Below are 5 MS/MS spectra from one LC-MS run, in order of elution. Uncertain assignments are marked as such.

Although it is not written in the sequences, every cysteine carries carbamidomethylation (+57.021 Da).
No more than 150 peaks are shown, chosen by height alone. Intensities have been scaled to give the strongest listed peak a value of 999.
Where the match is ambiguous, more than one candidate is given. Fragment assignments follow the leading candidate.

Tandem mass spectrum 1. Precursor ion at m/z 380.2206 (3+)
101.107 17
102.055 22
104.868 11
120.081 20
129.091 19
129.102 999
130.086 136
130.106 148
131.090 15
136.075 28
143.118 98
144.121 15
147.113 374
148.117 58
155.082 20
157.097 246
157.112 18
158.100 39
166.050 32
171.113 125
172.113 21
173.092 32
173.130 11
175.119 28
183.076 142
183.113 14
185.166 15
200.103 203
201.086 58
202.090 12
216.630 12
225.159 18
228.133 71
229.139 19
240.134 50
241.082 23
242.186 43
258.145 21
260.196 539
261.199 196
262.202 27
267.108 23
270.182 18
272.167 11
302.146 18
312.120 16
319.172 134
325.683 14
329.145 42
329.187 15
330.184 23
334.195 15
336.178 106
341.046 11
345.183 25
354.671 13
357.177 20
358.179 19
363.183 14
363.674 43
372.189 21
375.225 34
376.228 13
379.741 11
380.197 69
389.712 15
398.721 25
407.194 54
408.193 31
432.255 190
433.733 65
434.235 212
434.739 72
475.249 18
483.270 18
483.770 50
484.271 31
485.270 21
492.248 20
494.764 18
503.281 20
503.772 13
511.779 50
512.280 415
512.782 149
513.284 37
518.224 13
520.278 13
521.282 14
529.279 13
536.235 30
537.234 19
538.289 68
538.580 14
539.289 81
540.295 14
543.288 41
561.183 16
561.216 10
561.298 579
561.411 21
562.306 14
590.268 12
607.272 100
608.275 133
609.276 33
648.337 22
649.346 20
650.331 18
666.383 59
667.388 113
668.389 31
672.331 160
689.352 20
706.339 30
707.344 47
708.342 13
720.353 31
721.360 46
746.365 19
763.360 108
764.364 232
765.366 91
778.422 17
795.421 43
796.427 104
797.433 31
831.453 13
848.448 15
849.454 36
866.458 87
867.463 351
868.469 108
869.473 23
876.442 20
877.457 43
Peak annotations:
101.11  imm(K)
102.06  imm(E)
129.10  y1-H2O
130.09  y1-NH3
130.11  y1-H2O iso1
131.09  y1-NH3 iso1
136.08  imm(Y)
143.12  a2
144.12  a2 iso1
147.11  y1
148.12  y1 iso1
171.11  b2
228.13  internal GVA
229.14  internal GVA iso1
242.19  a3
260.20  y2
261.20  y2 iso1
262.20  y2 iso2
270.18  b3
357.18  internal GVAE
375.23  y3
376.23  y3 iso1
407.19  internal KYD
408.19  internal KYD iso1
433.73  y7++
434.24  y7++ iso1
434.74  y7++ iso2
483.27  y8++
483.77  y8++ iso1
484.27  y8++ iso2
492.25  internal AEKY
511.78  y9++
512.28  y9++ iso1
512.78  y9++ iso2
513.28  y9++ iso3
520.28  y4-H2O
521.28  y4-H2O iso1
536.24  internal EKYD
537.23  internal EKYD iso1
538.29  y4
539.29  y4 iso1
540.30  y4 iso2
666.38  y5
667.39  y5 iso1
668.39  y5 iso2
795.42  y6
796.43  y6 iso1
797.43  y6 iso2
848.45  y7-H2O
849.45  y7-H2O iso1
866.46  y7
867.46  y7 iso1
868.47  y7 iso2
869.47  y7 iso3
876.44  b8
Interpretation: LGVAEKYDIK as its M+3 isotope - near certain
Calculated monoisotopic mass: 1134.6285 Da
Bond coverage: 9 of 9
Protein match: Small ribosomal subunit protein uS9 (rpsI, A0A139LT84)
Species: Bacteroides intestinalis
Measured neutral mass: 1137.640 Da (M+3 peak)

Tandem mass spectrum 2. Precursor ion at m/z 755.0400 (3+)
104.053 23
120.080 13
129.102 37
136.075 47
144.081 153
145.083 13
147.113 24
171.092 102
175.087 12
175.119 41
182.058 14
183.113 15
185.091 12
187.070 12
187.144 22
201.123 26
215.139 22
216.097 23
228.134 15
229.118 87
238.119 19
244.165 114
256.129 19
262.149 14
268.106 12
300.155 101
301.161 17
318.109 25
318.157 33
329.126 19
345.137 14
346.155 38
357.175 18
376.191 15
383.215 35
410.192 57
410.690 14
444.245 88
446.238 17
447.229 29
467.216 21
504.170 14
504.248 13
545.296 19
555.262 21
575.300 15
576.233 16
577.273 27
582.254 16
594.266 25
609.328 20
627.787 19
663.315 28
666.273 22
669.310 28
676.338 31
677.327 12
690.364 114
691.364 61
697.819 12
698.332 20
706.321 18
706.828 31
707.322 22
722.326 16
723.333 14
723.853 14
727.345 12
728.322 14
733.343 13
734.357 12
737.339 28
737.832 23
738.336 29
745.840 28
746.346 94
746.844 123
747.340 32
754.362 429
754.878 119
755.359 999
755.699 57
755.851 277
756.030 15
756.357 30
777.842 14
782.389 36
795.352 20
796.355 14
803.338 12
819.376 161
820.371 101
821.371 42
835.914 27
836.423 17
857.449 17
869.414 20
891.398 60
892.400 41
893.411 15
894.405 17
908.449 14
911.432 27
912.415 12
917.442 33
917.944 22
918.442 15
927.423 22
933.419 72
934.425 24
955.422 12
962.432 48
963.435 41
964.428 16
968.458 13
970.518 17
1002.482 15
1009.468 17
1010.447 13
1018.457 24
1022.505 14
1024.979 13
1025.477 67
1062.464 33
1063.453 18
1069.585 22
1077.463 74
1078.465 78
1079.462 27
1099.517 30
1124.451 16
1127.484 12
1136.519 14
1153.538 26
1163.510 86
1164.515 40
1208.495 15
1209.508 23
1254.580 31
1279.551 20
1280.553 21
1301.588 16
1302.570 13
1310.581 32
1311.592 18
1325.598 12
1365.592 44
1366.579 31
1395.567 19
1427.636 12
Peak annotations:
129.10  y1-H2O
136.08  imm(Y)
147.11  y1
171.09  y3-H2O++
187.14  a2
215.14  b2
244.17  y2
795.35  b7
796.36  b7 iso1
835.91  y16++
836.42  y16++ iso1
917.44  y17++
917.94  y17++ iso1
918.44  y17++ iso2
970.52  y9
1069.59  y10
Interpretation: ITNTYN[Deamidated]SNDAVVLDGKTPDPK - toss-up; or ITNTYNSN[Deamidated]DAVVLDGKTPDPK - long shot
Measured neutral mass: 2262.098 Da

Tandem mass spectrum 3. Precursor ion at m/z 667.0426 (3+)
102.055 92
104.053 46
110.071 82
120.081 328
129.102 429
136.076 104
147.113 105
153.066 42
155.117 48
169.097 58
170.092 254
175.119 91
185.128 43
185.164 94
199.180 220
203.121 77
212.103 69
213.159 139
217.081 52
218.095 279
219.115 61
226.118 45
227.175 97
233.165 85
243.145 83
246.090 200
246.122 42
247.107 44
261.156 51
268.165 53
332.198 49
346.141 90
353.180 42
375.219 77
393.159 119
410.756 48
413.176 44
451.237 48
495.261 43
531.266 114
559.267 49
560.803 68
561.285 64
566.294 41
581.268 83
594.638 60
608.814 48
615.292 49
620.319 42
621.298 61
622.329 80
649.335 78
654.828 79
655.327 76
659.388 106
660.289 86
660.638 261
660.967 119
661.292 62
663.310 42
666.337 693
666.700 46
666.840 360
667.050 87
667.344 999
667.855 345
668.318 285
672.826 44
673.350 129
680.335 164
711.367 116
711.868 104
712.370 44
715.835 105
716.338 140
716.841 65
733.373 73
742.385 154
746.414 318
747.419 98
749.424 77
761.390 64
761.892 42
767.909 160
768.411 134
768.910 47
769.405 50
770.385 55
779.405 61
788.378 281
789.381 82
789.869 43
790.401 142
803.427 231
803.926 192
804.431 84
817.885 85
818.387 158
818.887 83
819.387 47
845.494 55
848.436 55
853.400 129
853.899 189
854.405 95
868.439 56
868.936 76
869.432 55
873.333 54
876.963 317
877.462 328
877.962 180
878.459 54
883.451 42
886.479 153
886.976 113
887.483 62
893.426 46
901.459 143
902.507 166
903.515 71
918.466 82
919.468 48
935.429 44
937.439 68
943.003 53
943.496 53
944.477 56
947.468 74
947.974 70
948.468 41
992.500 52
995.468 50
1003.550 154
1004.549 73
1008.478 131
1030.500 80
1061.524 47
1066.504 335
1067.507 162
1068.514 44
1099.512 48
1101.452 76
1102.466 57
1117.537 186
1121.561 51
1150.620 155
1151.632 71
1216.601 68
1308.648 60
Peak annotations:
102.06  imm(E)
110.07  imm(H)
120.08  imm(F)
175.12  y1
199.18  a2
227.18  b2
375.22  b6++
659.39  y6
746.41  y7
747.42  y7 iso1
749.42  b6
845.49  y8
886.48  y16++
886.98  y16++ iso1
887.48  y16++ iso2
902.51  y9
903.52  y9 iso1
943.00  y17++
1003.55  y10
1004.55  y10 iso1
1150.62  y11
1151.63  y11 iso1
Interpretation: LLKEQHVFTGVSGTNVLR as its M+1 isotope - near certain
Calculated monoisotopic mass: 1997.1058 Da
Bond coverage: 10 of 17
Measured neutral mass: 1998.106 Da (M+1 peak)

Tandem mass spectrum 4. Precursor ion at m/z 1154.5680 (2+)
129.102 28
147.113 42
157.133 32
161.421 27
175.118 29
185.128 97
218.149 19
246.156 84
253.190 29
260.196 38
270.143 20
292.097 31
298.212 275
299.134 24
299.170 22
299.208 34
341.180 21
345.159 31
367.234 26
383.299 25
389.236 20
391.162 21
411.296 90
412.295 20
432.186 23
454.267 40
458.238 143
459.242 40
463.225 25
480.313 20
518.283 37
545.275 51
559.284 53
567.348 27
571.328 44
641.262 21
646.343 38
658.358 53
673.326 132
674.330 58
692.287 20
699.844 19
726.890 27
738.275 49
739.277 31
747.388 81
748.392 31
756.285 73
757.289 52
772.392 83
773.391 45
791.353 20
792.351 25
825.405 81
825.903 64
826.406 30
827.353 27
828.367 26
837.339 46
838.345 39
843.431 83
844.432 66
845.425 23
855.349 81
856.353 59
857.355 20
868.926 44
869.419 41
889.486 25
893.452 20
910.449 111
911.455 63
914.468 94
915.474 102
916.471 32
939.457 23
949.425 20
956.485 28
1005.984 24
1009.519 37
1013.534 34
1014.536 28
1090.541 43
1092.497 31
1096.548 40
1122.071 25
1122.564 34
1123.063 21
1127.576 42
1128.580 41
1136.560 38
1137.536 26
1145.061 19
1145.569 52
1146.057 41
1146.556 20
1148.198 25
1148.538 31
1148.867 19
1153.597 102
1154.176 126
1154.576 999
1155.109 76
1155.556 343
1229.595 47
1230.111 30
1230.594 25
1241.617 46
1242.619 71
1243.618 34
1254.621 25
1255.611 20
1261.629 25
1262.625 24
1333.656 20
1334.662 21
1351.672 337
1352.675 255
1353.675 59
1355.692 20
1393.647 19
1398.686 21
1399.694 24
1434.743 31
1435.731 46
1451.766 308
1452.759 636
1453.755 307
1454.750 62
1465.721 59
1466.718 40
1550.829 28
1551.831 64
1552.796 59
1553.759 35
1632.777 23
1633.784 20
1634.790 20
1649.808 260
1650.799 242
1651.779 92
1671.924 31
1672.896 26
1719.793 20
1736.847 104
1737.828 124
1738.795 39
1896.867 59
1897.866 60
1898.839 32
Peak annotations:
129.10  y1-H2O
147.11  y1
157.13  a2
185.13  b2
260.20  y2
298.21  b3
299.13  internal PSN
383.30  a4
389.24  y3
411.30  b4
412.30  b4 iso1
518.28  y4
571.33  b5
646.34  y5
658.36  b6
747.39  y6
748.39  y6 iso1
825.41  y15++
825.90  y15++ iso1
826.41  y15++ iso2
868.93  y16++
910.45  y7
911.46  y7 iso1
939.46  b9-NH3
956.49  b9
1009.52  y8
1096.55  y9
1145.57  parent-NH3++
1254.62  y11
1333.66  y12-H2O
1334.66  y12-H2O iso1
1351.67  y12
1352.68  y12 iso1
1353.68  y12 iso2
1465.72  y13
1466.72  y13 iso1
1632.78  y15-NH3
1633.78  y15-NH3 iso1
1634.79  y15-NH3 iso2
1649.81  y15
1650.80  y15 iso1
1719.79  y16-NH3
1736.85  y16
1896.87  y17
1897.87  y17 iso1
Interpretation: ALILCSPSNPTGSVYTQEELK as its M+1 isotope - very likely
Calculated monoisotopic mass: 2306.1464 Da
Bond coverage: 17 of 20
Measured neutral mass: 2307.121 Da (M+1 peak)

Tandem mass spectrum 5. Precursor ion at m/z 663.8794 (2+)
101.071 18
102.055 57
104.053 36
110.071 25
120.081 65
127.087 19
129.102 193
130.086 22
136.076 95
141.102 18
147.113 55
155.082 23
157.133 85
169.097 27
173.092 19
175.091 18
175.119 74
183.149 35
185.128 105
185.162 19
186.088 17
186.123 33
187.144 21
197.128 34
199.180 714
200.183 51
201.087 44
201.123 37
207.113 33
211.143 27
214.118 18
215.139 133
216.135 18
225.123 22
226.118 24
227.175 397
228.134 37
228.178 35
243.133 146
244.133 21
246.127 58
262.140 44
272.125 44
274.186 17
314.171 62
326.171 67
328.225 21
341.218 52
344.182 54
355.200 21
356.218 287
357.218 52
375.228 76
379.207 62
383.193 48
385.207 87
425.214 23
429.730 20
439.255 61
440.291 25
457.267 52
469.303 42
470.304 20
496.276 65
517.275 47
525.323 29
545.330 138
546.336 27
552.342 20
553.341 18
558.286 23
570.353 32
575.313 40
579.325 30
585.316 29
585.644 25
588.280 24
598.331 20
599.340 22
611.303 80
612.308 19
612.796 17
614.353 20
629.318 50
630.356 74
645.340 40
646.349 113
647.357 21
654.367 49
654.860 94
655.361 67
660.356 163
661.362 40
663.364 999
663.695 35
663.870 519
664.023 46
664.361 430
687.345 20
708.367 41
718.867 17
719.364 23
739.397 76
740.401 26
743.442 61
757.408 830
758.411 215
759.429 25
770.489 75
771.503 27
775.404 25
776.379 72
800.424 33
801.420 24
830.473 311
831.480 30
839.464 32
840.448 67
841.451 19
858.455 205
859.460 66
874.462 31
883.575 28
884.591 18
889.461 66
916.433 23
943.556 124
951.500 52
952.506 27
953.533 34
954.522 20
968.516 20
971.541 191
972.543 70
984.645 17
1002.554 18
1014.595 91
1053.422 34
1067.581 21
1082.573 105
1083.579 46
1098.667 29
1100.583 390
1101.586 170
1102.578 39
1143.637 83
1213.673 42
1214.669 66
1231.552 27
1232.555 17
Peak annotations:
102.06  imm(E)
129.10  y1-H2O
130.09  y1-NH3
147.11  y1
187.14  internal LT-CO
197.13  internal LT-H2O
199.18  a2
200.18  a2 iso1
215.14  internal LT
225.12  internal IE-H2O
227.18  b2
228.18  b2 iso1
243.13  internal IE
262.14  y2
326.17  internal ELT-H2O
328.23  a3
344.18  internal ELT
356.22  b3
357.22  b3 iso1
379.21  y7++
383.19  internal PN[Deamidated]GI
429.73  y8++
457.27  internal IELT
469.30  b4
470.30  b4 iso1
496.28  internal PN[Deamidated]GII
545.33  y5
546.34  y5 iso1
552.34  b5-H2O
570.35  b5
598.33  y11-H2O++
611.30  internal PN[Deamidated]GIID
612.31  internal PN[Deamidated]GIID iso1
660.36  y6
661.36  y6 iso1
739.40  y7-H2O
740.40  y7-H2O iso1
757.41  y7
758.41  y7 iso1
840.45  y8-H2O
841.45  y8-H2O iso1
858.46  y8
859.46  y8 iso1
953.53  y9-H2O
954.52  y9-NH3
971.54  y9
972.54  y9 iso1
1082.57  y10-H2O
1083.58  y10-H2O iso1
1100.58  y10
1101.59  y10 iso1
1213.67  y11
Interpretation: IIELTPN[Deamidated]GIIDK - near certain
Calculated monoisotopic mass: 1325.7442 Da
Bond coverage: 9 of 11
Measured neutral mass: 1325.744 Da

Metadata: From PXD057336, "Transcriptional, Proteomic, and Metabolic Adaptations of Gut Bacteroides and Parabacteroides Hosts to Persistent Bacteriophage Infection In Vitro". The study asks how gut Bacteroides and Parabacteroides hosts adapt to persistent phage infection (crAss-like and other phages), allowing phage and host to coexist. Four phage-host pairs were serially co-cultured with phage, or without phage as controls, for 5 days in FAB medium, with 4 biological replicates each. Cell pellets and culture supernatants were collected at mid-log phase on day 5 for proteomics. Digestion: trypsin. Mass spectrometer Orbitrap Exploris 480, fragmentation HCD.